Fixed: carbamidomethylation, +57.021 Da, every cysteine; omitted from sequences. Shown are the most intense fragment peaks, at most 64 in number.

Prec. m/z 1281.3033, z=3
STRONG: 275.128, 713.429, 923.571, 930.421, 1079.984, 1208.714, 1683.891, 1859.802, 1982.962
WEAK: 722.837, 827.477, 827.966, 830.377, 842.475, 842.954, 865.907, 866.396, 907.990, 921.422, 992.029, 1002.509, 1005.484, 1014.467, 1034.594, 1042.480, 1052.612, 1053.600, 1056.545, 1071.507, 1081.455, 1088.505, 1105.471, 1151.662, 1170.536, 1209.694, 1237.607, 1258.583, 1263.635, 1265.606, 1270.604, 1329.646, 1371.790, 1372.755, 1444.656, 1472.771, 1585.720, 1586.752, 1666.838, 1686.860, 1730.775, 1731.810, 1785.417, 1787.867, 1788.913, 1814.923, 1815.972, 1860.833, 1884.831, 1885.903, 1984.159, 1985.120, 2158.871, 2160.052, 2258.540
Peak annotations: 713.429: y_6, 923.571: y_8 +PL, 1052.612: y_9 +E, 1151.662: y_10 +V, 1208.714: y_11 +G, 1472.771: y_13 +TY, 1683.891: y_15 +PN, 1814.923: y_16 +M, 907.990: y_16^2, 992.029: y_18^2 +PA, 1056.545: y_19^2 +E, 275.128: b_2 +HH, 830.377: b_7, 1088.505: b_9 +EE, 1258.583: b_11 +GL, 1329.646: b_12 +A, 1444.656: b_13 +N[+0.9840], 722.837: b_13^2, 1730.775: b_17, 865.907: b_17^2, 1859.802: b_18 +E, 930.421: b_18^2, 1014.467: b_20^2 +PA, 1079.984: b_21^2 +M, 1034.594: y_9-18, 1666.838: y_15-17, 921.422: b_18-18^2
Peptide call: HHPSNKEEEGLAN[+0.9840]GSAAEPAMPNTYGVEPLPQEVLK
Probability: 90%
Could also be: none close
Modifications: deamidation on N13
Elemental formula: C166H257N45O58S
Calculated monoisotopic mass: 3840.8265 Da
Error: +16.0 ppm
Cleavages seen: 16 of 35
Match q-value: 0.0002
From protein: DNA replication licensing factor MCM2 (MCM2, P49736)
Residues: 686-721
Organism: Homo sapiens
Neutral mass: 3840.888 Da

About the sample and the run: The sample was obtained from Homo sapiens. Proteins were subjected to digestion with trypsin. The mass spectrometer used was Q Exactive, with HCD as the fragmentation method.